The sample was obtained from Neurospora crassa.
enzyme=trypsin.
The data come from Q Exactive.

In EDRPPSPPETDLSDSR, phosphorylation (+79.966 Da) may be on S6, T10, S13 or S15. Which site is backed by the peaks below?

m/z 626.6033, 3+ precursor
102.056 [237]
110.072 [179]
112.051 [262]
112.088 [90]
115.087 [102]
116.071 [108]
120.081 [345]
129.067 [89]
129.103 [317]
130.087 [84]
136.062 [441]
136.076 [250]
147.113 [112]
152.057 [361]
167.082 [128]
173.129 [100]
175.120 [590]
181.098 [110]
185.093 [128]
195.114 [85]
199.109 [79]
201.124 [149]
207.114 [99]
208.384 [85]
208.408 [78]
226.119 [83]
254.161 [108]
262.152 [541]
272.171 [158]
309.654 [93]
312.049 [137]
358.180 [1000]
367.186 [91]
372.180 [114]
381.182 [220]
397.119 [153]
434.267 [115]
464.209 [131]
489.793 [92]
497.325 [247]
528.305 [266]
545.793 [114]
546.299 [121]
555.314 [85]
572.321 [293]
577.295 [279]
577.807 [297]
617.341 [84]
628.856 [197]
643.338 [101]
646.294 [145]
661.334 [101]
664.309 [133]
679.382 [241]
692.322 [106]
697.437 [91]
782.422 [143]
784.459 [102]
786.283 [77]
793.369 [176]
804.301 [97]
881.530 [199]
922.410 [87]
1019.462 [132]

Result: site S6, EDRPPS[Phospho]PPETDLSDSR. With the modification on S6 there is a fit to y7 at 793.369, y8 at 922.410 and y9 at 1019.462; with it on T10 there is not. y5 at 577.295, y7 at 793.369 and y9 at 1019.462: consistent with S6, not with S13. There is a fit between y2 at 262.152, y5 at 577.295 and y7 at 793.369 and S6, and none between y2 at 262.152, y5 at 577.295 and y7 at 793.369 and S15.

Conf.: high
Assignments: 175.120 -> y1 | 262.152 -> y2 | 464.209 -> y4 | 577.295 -> y5 | 692.322 -> y6 | 793.369 -> y7 | 922.410 -> y8 | 1019.462 -> y9 | 664.309 -> b6-H3PO4 | 381.182 -> b7-H3PO4++ | 102.056 -> a1 | 112.088 -> immonium R-NH3